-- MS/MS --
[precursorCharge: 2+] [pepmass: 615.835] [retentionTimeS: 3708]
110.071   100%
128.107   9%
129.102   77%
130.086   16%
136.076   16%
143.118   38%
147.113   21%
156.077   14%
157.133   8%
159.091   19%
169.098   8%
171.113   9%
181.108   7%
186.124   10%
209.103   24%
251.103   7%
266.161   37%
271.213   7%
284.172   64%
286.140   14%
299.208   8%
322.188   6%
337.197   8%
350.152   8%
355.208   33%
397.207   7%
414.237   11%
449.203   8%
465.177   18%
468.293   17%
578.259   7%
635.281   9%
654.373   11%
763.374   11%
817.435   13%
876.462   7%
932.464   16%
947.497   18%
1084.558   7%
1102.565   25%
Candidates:
1. KGIDYWLAHK | 99%
Molecular formula: C59H87N15O14; Calculated monoisotopic mass: 1229.6557 Da; Intensity explained: 94%; Organism: Homo sapiens; Measured neutral mass: 1229.655 Da; Order taken from the database: none
Peak identities:
110.071: imm. H
129.102: y1-H2O
130.086: y1-NH3
136.076: imm. Y
143.118: internal-GI-CO
147.113: y1
159.091: imm. W
169.098: b2-NH3
171.113: internal-GI
181.108: internal-AH-CO
186.124: b2
209.103: internal-AH
266.161: y2-H2O
271.213: a3
284.172: y2
286.140: internal-GID
299.208: b3
322.188: internal-LAH
337.197: y3-H2O
350.152: internal-YW
355.208: y3
397.207: b4-NH3
414.237: b4
449.203: internal-GIDY
465.177: internal-DYW
468.293: y4
578.259: internal-IDYW
654.373: y5
763.374: b6
817.435: y6
876.462: b7
932.464: y7
947.497: b8
1084.558: b9
1102.565: y9

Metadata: In terms of species, the sample is from Homo sapiens. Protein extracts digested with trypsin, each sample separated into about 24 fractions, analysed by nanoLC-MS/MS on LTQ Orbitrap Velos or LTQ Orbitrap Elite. The technique used to fragment the peptides was HCD.